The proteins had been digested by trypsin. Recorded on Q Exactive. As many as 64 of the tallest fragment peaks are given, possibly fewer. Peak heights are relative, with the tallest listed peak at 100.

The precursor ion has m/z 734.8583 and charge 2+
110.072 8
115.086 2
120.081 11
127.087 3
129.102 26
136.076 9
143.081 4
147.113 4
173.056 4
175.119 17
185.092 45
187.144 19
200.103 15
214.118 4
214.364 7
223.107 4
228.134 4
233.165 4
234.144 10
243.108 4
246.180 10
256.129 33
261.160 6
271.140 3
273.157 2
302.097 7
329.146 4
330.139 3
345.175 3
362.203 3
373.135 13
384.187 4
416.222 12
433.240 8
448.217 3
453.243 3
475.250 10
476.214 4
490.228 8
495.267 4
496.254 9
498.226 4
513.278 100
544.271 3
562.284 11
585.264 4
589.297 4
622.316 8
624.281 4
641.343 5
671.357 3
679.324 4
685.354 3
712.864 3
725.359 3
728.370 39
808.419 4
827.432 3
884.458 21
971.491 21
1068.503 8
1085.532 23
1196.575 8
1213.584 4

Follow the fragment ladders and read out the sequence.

The precursor's neutral mass is 1467.702 Da, given m/z 734.8583 and charge 2+.

y series from the C-terminal end, starting value H2O + H+ (19.018):
y1 175.119: +156.101 = R
y? 416.222: +241.103 = residues left unassigned
y? 513.278: +97.056 = P
y? 641.343: +128.065 = Q
y? 728.370: +87.027 = S
y? 827.432: +99.062 = V
y? 884.458: +57.026 = G
y? 971.491: +87.033 = S
y? 1085.532: +114.041 = N
y? 1213.584: +128.052 = Q
Beyond the last y ion, up to the whole peptide (MH+): 255.13 = residues left unassigned

b-ion series, N-terminus onward, starting at 1.007 (a proton):
b2 185.092: +184.085 = a gap that fits P + S (order open)
b3 256.129: +71.037 = A
b4 384.187: +128.058 = Q
b5 498.226: +114.039 = N
b6 585.264: +87.038 = S

From these steps alone: [gap 184.085]AQNSGVSQP[gap 241.103]R.

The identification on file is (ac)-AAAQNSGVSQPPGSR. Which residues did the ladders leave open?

- (ac)-AA: calculated 184.085, observed 184.085
- PGS: calculated 241.106, observed 241.103
The whole peptide comes to 1467.707 Da, against 1467.702 measured.

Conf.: high, 99%
Ions assigned: 513.28 = y5, 185.09 = b2, 728.37 = y7, 256.13 = b3, 1085.53 = y11, 884.46 = y9, 971.49 = y10, 175.12 = y1, 200.10 = internal AQ, 416.22 = y4, 496.25 = y5-NH3, 1196.58 = y12-NH3, 1068.50 = y11-NH3, 641.34 = y6, 498.23 = b5, 243.11 = internal QN, 384.19 = b4, 228.13 = a3, 585.26 = b6, 495.27 = y5-H2O, 143.08 = internal AA, 624.28 = b7-H2O, 1213.58 = y12, 271.14 = internal AAQ, 827.43 = y8, 330.14 = internal QNS, 115.09 = internal AA-CO